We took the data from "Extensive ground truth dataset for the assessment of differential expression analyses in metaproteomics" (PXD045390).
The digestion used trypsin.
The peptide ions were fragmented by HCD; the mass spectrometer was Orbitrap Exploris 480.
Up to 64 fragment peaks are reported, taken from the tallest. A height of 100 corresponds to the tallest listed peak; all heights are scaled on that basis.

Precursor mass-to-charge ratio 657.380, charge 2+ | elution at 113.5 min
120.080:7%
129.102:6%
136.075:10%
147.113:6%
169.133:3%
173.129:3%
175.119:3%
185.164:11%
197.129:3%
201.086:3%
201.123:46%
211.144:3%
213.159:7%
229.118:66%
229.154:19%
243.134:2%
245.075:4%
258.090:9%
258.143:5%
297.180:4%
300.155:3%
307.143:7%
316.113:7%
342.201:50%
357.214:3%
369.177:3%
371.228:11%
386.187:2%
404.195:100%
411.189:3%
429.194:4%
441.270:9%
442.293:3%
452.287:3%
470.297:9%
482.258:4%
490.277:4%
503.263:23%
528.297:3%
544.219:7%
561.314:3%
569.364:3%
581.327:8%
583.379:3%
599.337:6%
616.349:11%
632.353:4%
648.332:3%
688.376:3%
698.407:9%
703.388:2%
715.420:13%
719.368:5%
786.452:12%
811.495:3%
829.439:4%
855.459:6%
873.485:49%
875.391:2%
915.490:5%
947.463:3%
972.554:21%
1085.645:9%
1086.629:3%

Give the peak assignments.
147.113: y1 +K, 307.143: y2 +C[+57.0215], 404.195: y3 +P, 503.263: y4 +V, 616.349: y5 +L, 715.420: y6 +V, 786.452: y7 +A, 873.485: y8 +S, 972.554: y9 +V, 1085.645: y10 +L, 229.118: b2 +DI, 342.201: b3 +L, 441.270: b4 +V, 528.297: b5 +S, 599.337: b6 +A, 698.407: b7 +V, 811.495: b8 +L, 129.102: y1-H2O, 386.187: y3-H2O, 581.327: b6-H2O, 201.123: a2, 169.133: int VP-CO, 185.164: int LV-CO, 197.129: int VP, 213.159: int LV, 258.090: int PC[+57.0215], 258.143: int VSA, 357.214: int VSAV, 371.228: int LVSA

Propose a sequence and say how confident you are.
DILVSAVLVPC[+57.0215]K (99%)
Looks chimeric with: IELQQSPLLDEAAAPAFR, 3+, precursor 657.02. Ions: 175.119: y1, 243.134: b2, 490.277: y4, 561.314: y5, 632.353: y6, 703.388: y7, 947.463: y9